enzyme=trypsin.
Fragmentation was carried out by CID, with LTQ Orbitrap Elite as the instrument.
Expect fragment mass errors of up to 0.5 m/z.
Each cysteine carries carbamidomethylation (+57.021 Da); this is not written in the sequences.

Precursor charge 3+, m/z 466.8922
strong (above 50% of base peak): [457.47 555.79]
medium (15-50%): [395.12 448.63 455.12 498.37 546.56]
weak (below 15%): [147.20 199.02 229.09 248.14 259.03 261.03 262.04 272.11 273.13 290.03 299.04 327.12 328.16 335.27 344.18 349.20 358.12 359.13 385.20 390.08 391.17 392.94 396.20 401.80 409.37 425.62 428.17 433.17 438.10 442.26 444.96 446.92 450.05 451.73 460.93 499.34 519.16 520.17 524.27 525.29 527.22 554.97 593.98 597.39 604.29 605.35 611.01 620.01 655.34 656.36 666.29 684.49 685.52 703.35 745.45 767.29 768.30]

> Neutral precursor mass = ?
With 1.00728 as the proton mass, (m/z − 1.00728) × 3 = 1397.655 Da.

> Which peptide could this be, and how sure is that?
CEGCAHSVLIPR
Assignment confidence: almost certain

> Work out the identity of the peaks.
y10++ 555.79
y4+ 498.37
y6+ 684.49
b2+ 290.03
y2+ 272.11
a2+ 262.04
y11-H2O++ 611.01
y11++ 620.01
y3+ 385.20
b7++ 401.80
y8++ 446.92
b6++ 358.12
y4+ isotope 499.34
y6+ isotope 685.52
y5+ 597.39

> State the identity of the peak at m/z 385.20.
m/z 385.20: y3+, the last 3 residues (IPR), charge 1+.